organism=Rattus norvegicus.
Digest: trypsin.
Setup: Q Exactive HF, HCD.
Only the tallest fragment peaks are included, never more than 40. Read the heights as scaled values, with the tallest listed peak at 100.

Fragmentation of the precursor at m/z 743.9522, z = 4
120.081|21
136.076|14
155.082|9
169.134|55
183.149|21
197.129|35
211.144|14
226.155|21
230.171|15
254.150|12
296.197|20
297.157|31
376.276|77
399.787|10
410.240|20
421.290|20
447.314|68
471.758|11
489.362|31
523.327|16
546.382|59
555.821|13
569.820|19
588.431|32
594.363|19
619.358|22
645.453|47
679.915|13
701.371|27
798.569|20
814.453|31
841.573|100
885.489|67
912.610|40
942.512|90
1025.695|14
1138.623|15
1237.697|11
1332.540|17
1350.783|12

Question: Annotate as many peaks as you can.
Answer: 376.28: y1 +K[+229.1629]; 447.31: y2 +A; 546.38: y3 +V; 645.45: y4 +V; 841.57: y6 +PV; 421.29: y6++; 912.61: y7 +A; 1025.70: y8 +I; 701.37: b4; 814.45: b5 +L; 885.49: b6 +A; 942.51: b7 +G; 1138.62: b9 +PV; 1237.70: b10 +V; 1350.78: b11 +L; 155.08: internal GP; 169.13: internal PV-CO; 197.13: internal PV; 254.15: internal GPV; 296.20: internal PVV; 297.16: internal PAQ; 410.24: internal PAQL; 523.33: internal PAQLI; 594.36: internal PAQLIA; 230.17: whole tag

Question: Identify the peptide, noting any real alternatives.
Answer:
- [+229.1629]-EIDNLAGPVVLSTPAQLIAPVVVAK[+229.1629] (0.99)

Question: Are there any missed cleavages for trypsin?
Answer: No.

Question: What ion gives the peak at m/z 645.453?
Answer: m/z 645.453: y4, the last 4 residues (VVAK), charge 1+.

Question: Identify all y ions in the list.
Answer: y1, y2, y3, y4, y6, y7 and y8.